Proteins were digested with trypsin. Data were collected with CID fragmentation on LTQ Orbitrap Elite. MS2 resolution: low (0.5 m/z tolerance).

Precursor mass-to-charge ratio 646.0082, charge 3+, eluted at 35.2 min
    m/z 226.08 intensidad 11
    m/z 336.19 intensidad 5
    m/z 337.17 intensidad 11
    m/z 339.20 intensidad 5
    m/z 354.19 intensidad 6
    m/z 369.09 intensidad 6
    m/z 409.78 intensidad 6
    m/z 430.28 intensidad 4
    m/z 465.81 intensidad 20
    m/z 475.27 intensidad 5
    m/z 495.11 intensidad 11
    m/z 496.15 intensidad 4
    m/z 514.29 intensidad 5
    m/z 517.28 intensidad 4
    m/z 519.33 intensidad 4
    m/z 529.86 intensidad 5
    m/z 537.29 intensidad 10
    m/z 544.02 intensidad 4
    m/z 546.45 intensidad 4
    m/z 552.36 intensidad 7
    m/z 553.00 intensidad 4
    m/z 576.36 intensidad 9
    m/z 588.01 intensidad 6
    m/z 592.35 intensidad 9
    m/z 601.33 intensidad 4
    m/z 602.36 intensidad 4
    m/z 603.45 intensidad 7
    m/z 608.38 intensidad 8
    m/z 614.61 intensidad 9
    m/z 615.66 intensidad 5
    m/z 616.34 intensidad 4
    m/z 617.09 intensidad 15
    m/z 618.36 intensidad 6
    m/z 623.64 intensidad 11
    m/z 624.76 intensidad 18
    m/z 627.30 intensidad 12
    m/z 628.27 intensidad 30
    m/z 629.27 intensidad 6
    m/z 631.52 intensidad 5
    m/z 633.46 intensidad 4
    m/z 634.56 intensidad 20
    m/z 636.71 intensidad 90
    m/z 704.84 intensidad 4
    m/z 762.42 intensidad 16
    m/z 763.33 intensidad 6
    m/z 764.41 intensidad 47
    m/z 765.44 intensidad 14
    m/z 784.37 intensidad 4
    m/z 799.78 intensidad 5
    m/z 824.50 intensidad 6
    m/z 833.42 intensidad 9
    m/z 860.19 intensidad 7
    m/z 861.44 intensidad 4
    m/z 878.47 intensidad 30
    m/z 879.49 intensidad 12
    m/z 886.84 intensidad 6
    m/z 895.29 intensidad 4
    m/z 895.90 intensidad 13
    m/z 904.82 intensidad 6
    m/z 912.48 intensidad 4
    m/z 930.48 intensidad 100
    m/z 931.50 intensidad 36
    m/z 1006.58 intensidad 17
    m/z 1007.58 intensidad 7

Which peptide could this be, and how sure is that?
1) [-17.0265]-QARPTVQNKPAWTGEAAK	99%

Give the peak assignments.
930.48 is y9 | 764.41 is b7 | 931.50 is y9 iso1 | 878.47 is b8 | 465.81 is y9++ | 1006.58 is b9 | 762.42 is y7 | 765.44 is b7 iso1 | 895.90 is b17++ | 879.49 is b8 iso1 | 537.29 is b5 | 576.36 is y6 | 833.42 is y8 | 1007.58 is b9 iso1 | 552.36 is b10++ | 824.50 is b15++ | 618.36 is b6-H2O | 763.33 is y7 iso1 | 588.01 is b11++ | 529.86 is y10++ | 339.20 is b3 | 475.27 is y5 | 519.33 is b5-H2O | 861.44 is b8-NH3